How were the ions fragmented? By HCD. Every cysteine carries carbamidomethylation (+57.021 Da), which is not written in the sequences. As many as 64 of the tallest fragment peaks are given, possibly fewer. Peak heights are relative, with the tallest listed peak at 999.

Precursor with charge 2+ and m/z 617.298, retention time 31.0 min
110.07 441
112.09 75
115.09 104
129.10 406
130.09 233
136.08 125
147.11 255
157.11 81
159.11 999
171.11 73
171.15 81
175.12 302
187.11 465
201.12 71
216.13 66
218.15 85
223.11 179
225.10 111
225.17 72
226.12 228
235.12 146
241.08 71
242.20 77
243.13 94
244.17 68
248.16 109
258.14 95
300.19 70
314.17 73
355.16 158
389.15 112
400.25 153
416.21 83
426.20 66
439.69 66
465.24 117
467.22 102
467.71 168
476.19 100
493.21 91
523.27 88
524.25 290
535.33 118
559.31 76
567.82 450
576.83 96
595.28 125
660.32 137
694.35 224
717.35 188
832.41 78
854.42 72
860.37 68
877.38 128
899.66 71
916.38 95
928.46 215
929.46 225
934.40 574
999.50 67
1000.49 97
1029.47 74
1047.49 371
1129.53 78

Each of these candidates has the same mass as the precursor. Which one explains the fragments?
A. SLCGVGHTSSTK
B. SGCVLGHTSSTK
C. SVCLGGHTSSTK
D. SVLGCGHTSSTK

Candidate D. Tally of matched b and y ions: 6 for A, 5 for B, 8 for C and 12 for D.

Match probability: 99%
Labelled peaks:
159.11,a2
934.40,y9
187.11,b2
110.07,imm(H)
129.10,y1-H2O
1047.49,y10
524.25,y10 2+
147.11,y1
130.09,y1-NH3
717.35,y7
467.71,y9 2+
660.32,y6
877.38,y8
248.16,y2
523.27,y5
1129.53,y11-NH3
171.11,int(LG)
300.19,b3